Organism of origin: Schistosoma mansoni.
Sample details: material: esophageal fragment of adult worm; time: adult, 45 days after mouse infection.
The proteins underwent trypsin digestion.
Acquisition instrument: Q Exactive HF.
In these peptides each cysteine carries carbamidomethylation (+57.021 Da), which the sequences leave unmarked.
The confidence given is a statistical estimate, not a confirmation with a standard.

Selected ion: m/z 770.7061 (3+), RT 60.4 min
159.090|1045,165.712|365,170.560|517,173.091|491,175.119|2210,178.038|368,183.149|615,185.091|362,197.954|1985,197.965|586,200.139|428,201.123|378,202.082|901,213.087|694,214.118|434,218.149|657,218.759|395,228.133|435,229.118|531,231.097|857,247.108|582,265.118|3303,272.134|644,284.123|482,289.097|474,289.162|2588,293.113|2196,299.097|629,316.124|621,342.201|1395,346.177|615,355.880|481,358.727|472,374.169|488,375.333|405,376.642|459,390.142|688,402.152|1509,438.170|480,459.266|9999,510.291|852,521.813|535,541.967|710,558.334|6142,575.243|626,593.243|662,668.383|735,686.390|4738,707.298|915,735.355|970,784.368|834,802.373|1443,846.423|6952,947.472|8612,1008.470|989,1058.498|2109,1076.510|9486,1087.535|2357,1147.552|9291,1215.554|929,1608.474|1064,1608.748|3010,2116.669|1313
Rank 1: EYVNSNITELAETCQVGLNR
How sure: 99%
Modified residues: only the fixed ones
Monoisotopic mass: 2309.0958 Da
Intensity explained: 72%
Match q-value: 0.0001
Species: Schistosoma mansoni
Precursor neutral mass: 2309.096 Da
Order taken from the database: E1-Y2, V3-N6, I7-L10, G17-L18
Assignments: 175.119 y1 +R, 289.162 y2 +N, 459.266 y4 +GL, 558.334 y5 +V, 686.390 y6 +Q, 846.423 y7 +C, 947.472 y8 +T, 1076.510 y9 +E, 1147.552 y10 +A, 293.113 b2 +EY, 707.298 b6, 272.134 y2-NH3, 1058.498 y9-H2O, 374.169 b3-H2O, 575.243 b5-H2O, 802.373 b7-H2O, 265.118 a2, 200.139 internal NI-CO, 202.082 internal NS, 213.087 internal TE-H2O, 214.118 internal VN, 228.133 internal NI, 231.097 internal TE, 289.097 internal CQ, 316.124 internal NSN, 390.142 internal TCQ